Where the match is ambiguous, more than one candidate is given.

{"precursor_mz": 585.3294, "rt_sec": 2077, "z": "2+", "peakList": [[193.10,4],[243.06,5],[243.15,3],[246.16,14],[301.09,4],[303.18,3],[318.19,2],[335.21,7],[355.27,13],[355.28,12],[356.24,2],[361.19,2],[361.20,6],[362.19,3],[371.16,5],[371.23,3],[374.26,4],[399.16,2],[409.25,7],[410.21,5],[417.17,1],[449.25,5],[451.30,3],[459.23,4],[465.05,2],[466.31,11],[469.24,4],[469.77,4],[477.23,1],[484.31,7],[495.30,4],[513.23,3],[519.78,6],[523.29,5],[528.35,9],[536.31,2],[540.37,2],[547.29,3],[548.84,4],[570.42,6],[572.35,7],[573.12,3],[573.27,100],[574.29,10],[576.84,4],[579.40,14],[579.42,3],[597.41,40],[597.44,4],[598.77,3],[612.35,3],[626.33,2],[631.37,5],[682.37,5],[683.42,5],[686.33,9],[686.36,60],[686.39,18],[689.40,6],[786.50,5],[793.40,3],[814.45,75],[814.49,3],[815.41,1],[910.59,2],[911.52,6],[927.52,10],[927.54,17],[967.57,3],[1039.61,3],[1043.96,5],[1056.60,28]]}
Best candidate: LELKIPDDAR (confidence 99%)
PTMs: none | Chemical formula: C51H88N14O17 | Calculated monoisotopic mass: 1168.6452 Da | Precursor mass error: -0.8 ppm | Bond coverage: 6 of 9 | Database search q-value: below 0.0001 | Observed mass: 1168.644 Da | Order not shown by the fragments: P6-D7, D8-R10
What each peak is: y5 at 573.27 | y7 at 814.45 | y6 at 686.36 | b5 at 597.41 | y9 at 1056.60 | b5-18 at 579.40 | LKI internal at 355.27 | b4-18 at 466.31 | y8 at 927.52 | b4 at 484.31 | y9-18^2+ at 519.78 | y3 at 361.19 | PDDA internal at 399.16

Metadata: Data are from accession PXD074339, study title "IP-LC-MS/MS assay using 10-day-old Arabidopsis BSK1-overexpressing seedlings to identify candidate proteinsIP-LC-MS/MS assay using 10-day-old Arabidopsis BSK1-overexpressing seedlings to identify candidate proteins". organism=Arabidopsis thaliana. Conditions of this sample: material: seedlings; time: 10 days; extract: anti-GFP immunoprecipitation. The protease used was trypsin. Setup: timsTOF Pro, CID.